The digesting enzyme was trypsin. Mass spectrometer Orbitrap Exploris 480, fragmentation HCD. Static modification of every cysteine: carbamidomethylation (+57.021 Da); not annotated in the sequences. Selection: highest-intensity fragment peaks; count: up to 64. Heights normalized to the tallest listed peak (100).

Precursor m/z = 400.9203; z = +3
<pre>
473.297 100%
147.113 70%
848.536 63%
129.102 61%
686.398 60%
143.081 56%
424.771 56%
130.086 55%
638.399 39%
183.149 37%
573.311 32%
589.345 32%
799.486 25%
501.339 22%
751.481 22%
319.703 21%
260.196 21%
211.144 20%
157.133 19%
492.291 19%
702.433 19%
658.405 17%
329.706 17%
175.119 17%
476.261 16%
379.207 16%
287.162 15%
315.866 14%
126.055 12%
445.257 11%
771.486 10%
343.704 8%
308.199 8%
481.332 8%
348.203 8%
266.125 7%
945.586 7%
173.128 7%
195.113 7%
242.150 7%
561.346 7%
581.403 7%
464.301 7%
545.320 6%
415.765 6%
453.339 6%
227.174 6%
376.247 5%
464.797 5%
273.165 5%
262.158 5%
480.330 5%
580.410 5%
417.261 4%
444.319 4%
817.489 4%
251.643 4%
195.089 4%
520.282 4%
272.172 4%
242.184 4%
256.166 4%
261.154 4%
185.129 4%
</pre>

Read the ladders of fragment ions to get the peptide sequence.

The precursor has m/z 400.9203 and charge 3+, which gives a neutral mass of 1199.739 Da.

y ladder, read from the C-terminal end, beginning with water plus a proton (19.018):
y1 147.113: +128.095 = K
y2 260.196: +113.083 = L/I
y4 444.319: +184.123 = a mass that would fit A + L/I
y5 501.339: +57.020 = G
y6 638.399: +137.060 = H
y7 751.481: +113.082 = L/I
y8 848.536: +97.055 = P
y9 945.586: +97.050 = P
From the final y ion to the full peptide (MH+): 255.16 = a mass that would fit R + V

With a proton (1.007) as the starting point, the b ladder from the N-terminus reads:
b2 143.081: +142.074 = a mass that would fit A + A
b3 256.166: +113.085 = L/I

These steps get as far as <gap 142.074>LPPLHG<gap 184.123>LK, leaving the gaps open. Any L could be I.

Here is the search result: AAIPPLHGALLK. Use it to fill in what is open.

AA accounts for the 142.074 gap (calc. 142.074).
AL accounts for the 184.123 gap (calc. 184.121).
Whole peptide: calculated 1199.739 Da, measured 1199.739.

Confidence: 99%
Peaks accounted for: 147.113 is y1, 260.196 is y2, 444.319 is y4, 501.339 is y5, 638.399 is y6, 319.703 is y6 2+, 751.481 is y7, 376.247 is y7 2+, 848.536 is y8, 424.771 is y8 2+, 945.586 is y9, 473.297 is y9 2+, 315.866 is y9 3+, 143.081 is b2, 256.166 is b3, 129.102 is y1-H2O, 130.086 is y1-NH3, 242.184 is y2-H2O, 157.133 is int(AI-CO), 183.149 is int(IP-CO), 185.129 is int(AI), 195.089 is int(HG), 195.113 is int(PP), 211.144 is int(IP), 227.174 is int(LL), 242.150 is int(GAL), 266.125 is int(HGA), 308.199 is int(IPP), 348.203 is int(PLH), 379.207 is int(LHGA), 445.257 is int(PPLH), 476.261 is int(PLHGA), 573.311 is int(PPLHGA), 589.345 is int(PLHGAL)